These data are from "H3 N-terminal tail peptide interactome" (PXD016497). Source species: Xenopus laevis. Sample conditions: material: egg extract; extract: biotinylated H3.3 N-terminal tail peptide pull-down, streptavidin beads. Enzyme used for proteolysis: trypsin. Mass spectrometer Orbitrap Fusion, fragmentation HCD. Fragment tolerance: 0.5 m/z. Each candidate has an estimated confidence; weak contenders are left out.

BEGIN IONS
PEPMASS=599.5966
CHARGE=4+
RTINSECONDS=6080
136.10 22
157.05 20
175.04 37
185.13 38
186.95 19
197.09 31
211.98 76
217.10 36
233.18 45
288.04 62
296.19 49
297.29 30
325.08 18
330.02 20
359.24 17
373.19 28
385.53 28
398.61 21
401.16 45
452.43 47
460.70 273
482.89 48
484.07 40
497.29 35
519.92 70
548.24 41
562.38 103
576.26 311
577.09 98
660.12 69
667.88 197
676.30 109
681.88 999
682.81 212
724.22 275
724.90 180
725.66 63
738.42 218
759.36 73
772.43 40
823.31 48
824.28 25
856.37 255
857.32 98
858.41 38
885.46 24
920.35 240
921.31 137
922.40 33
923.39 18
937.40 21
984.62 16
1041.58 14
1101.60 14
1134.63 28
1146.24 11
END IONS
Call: RLQELRELIPNIPFQM(ox)LLR (99%)
PTMs: oxidation on M16
Chemical formula: C108H183N31O28S
Calculated mass: 2394.3570 Da
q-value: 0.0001
Order not fixed by the main ion series: R1-R6, E7-L8, P10-N11
Fragment annotation: b11++ at 681.88 | b9++ at 576.26 | y7++ at 460.70 | y7 at 920.35 | b12++ at 738.42 | y7 iso1 at 921.31 | y5 at 676.30 | b8++ at 519.92 | y2 at 288.04 | y6 at 823.31 | y3 at 401.16 | y4 at 548.24 | y1 at 175.04 | y6 iso1 at 824.28 | b6++ at 398.61 | y1-H2O at 157.05